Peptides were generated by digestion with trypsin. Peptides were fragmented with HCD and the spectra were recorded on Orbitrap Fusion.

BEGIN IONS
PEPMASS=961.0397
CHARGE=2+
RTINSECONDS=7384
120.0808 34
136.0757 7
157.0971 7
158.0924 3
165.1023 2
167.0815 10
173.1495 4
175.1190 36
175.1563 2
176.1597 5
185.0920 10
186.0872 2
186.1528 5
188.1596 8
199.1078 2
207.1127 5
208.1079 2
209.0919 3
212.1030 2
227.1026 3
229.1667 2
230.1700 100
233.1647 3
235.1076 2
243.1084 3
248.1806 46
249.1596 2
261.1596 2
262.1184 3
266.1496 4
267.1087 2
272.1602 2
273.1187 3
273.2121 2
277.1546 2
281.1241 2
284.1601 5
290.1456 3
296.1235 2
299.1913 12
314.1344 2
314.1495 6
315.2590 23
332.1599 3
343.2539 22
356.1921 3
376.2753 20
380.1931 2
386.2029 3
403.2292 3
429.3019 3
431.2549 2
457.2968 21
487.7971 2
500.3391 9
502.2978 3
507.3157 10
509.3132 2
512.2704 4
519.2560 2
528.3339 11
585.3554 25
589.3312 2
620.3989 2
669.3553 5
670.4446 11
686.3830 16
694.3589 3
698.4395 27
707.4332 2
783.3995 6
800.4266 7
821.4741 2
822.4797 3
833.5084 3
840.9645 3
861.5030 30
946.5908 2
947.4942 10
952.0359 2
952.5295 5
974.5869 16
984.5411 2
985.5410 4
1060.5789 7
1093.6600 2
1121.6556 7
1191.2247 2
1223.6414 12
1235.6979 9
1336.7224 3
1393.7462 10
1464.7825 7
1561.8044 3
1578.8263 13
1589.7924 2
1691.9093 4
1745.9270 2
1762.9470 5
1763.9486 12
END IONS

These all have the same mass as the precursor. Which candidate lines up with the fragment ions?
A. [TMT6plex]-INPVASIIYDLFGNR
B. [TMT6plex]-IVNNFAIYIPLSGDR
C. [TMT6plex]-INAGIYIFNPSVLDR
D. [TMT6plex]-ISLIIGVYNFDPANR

C, peptide [TMT6plex]-INAGIYIFNPSVLDR. Match counts for b and y ions: 5 for A, 4 for B, 23 for C and 3 for D.

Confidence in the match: high
Assigned peaks: {"230.1700": "intact tag", "175.1190": "y1", "120.0808": "imm(F)", "861.5030": "b6", "698.4395": "b5", "585.3554": "b4", "315.2590": "a1", "343.2539": "b1", "457.2968": "b2", "686.3830": "y6", "974.5869": "b7", "1578.8263": "y14", "1223.6414": "y10", "528.3339": "b3", "670.4446": "a5", "947.4942": "y8", "167.0815": "internal PS-H2O", "1393.7462": "y12", "185.0920": "internal PS", "500.3391": "a3", "1235.6979": "b9", "1121.6556": "b8", "136.0757": "imm(Y)", "157.0971": "internal PS-CO", "1060.5789": "y9", "800.4266": "y7", "1464.7825": "y13", "783.3995": "y7-NH3", "952.5295": "prec-NH3++", "669.3553": "y6-NH3", "284.1601": "internal PSV", "512.2704": "internal PSVLD", "266.1496": "internal PSV-H2O", "833.5084": "a6", "1336.7224": "y11", "273.1187": "y2-NH3", "233.1647": "internal IF-CO", "502.2978": "y4", "429.3019": "a2", "243.1084": "internal NAG", "262.1184": "internal FN", "356.1921": "internal NAGI", "386.2029": "y3-NH3", "158.0924": "y1-NH3", "403.2292": "y3", "290.1456": "y2", "1561.8044": "y14-NH3", "249.1596": "internal IY-CO", "946.5908": "a7", "186.0872": "internal NA", "212.1030": "internal NP", "261.1596": "internal IF", "277.1546": "internal IY", "1093.6600": "a8", "952.0359": "prec-H2O++", "589.3312": "y5"}